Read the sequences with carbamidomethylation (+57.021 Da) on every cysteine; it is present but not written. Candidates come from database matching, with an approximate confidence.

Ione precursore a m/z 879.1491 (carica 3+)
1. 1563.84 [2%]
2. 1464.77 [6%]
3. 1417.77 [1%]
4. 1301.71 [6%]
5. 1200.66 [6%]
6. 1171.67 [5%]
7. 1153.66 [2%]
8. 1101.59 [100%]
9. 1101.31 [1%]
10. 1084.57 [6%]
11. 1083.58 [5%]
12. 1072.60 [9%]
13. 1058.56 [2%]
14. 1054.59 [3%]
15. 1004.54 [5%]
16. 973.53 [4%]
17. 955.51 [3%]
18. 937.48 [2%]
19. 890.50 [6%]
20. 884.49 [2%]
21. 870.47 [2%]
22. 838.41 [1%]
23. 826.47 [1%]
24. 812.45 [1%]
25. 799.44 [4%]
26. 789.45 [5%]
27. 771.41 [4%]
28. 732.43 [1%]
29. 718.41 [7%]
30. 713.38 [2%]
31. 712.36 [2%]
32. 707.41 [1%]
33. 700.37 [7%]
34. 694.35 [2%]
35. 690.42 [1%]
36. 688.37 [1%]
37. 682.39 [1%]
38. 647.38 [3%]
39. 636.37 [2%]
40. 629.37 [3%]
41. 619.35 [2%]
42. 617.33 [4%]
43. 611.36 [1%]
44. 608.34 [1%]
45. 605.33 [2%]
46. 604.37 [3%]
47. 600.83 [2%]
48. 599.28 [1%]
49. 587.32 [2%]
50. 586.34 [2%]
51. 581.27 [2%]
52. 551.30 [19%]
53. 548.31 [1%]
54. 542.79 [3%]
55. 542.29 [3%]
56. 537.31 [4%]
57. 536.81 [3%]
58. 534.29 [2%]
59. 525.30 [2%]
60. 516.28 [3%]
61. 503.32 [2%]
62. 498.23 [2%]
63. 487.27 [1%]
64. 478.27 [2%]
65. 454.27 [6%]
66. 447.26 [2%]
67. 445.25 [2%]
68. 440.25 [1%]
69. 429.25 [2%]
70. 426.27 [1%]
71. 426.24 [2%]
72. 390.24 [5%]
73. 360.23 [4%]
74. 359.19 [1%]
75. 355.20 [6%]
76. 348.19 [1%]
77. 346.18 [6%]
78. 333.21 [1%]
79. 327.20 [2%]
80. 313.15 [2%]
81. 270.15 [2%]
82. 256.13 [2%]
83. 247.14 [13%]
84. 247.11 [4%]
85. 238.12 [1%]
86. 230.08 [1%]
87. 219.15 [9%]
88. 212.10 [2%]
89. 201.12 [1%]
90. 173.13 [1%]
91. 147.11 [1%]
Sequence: VFLSSLAPSAVVYTVPNTGQTIGSVK, probability 99%
Modified residues: none | Elemental formula: C120H195N29O37 | Precursor error: -0.5 ppm | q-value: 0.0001 | From protein: Homeobox protein SIX4 (SIX4, Q9UIU6) | Residues: 543-568 | Residues the ladder does not order: V1-F2, P8-A10, S24-V25
Annotation: 1101.59 = y11 | 551.30 = y11++ | 247.14 = b2 | 219.15 = a2 | 1072.60 = b11 | 718.41 = b7 | 454.27 = internal PSAVV | 1200.66 = y12 | 890.50 = y9 | 1301.71 = y13 | 355.20 = internal PSAV | 1084.57 = y11-NH3 | 1464.77 = y14 | 789.45 = y8 | 1083.58 = y11-H2O | 390.24 = y4 | 1004.54 = y10 | 1171.67 = b12 | 973.53 = b10 | 360.23 = b3 | 617.33 = internal PSAVVY | 604.37 = y6 | 542.79 = y11-NH3++ | 542.29 = y11-H2O++ | 516.28 = b5-H2O | 647.38 = b6 | 1054.59 = b11-H2O | 629.37 = b6-H2O | 212.10 = internal PN | 503.32 = y5 | 447.26 = b4 | 256.13 = internal APS | 600.83 = y12++ | 1563.84 = y15 | 313.15 = internal PNT | 429.25 = b4-H2O | 498.23 = internal PNTGQ | 534.29 = b5 | 1153.66 = b12-H2O | 884.49 = b9-H2O | 238.12 = internal APS-H2O | 359.19 = internal SSLA | 1417.77 = b14-H2O | 348.19 = internal FLS | 147.11 = y1 | 201.12 = internal LS | 732.43 = y7 | 690.42 = a7 | 173.13 = internal LS-CO | 599.28 = internal PNTGQT | 333.21 = y3

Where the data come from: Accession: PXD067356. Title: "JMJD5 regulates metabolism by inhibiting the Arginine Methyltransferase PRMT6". Species in the dataset: Homo sapiens and Mus musculus. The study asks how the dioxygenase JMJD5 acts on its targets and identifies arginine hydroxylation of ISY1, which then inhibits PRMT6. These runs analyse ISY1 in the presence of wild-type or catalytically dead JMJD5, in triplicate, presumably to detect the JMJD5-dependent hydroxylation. Recorded for this sample: genotype: JMJD5 wild type. The protease here was trypsin. MS2 spectra: HCD, acquired on Orbitrap Fusion Lumos.